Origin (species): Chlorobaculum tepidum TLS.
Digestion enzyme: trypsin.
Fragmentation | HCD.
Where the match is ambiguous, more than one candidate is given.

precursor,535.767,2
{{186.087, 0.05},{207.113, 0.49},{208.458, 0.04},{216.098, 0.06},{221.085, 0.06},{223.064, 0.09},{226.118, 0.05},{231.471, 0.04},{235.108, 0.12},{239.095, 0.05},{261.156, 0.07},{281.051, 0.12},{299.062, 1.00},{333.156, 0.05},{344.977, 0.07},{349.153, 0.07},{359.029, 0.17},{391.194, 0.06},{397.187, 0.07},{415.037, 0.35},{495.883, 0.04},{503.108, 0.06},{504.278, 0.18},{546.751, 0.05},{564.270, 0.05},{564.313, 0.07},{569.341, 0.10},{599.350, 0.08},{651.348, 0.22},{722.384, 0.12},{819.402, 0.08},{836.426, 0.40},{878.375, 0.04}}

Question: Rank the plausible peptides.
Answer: SFNAFITDR
Probability correct: 0.99

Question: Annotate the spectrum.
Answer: y3 at 391.194; y4 at 504.278; y5 at 651.348; y6 at 722.384; y7 at 836.426; b2 at 235.108; b3 at 349.153; y7-NH3 at 819.402; a2 at 207.113; FNA internal at 333.156